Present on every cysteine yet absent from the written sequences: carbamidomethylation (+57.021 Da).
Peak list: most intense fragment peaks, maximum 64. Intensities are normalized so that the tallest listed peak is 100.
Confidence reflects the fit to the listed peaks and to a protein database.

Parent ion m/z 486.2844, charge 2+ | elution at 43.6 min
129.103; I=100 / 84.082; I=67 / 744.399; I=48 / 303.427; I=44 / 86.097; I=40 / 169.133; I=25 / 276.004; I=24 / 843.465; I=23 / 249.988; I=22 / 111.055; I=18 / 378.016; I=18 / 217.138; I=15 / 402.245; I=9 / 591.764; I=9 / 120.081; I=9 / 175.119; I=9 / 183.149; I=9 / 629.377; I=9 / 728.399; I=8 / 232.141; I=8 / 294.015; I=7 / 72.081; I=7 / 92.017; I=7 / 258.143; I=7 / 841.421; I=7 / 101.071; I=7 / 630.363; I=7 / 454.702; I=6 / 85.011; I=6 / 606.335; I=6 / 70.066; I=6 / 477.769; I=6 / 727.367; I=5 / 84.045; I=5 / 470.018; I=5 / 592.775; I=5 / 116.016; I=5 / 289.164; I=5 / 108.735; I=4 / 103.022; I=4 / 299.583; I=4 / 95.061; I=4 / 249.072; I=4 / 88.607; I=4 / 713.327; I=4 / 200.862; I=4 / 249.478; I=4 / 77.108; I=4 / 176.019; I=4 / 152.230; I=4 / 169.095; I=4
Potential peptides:
1. KVDNILNR (99%)
Elemental formula: C41H74N14O13 | Error: -1.8 ppm | Explained intensity: 34% | Bonds covered: 6 of 7 | From protein: Nucleolar GTP-binding protein 1 (Dvir\GJ21086, B4LN40) | Location: 353-360 | Taxon: Drosophila virilis
Matched peaks: imm K-NH3 84.082; y6 744.399; imm L/I 86.097; y7 843.465; y3 402.245; y1 175.119; y5 629.377; imm V 72.081; parent-NH3²⁺ 477.769; y6-NH3 727.367; y2 289.164

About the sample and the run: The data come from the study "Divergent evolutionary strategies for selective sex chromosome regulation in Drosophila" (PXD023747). Species sampled: Drosophila virilis. The study asks how the dosage compensation complex selects X-chromosome binding sites in Drosophila virilis compared with D. melanogaster. FLAG-tagged virilis MSL2 was affinity-purified and its interacting proteins identified by label-free mass spectrometry against FLAG-only control pull-downs, with 4 biological replicates each. enzyme=trypsin. Instrument: Q Exactive HF, HCD.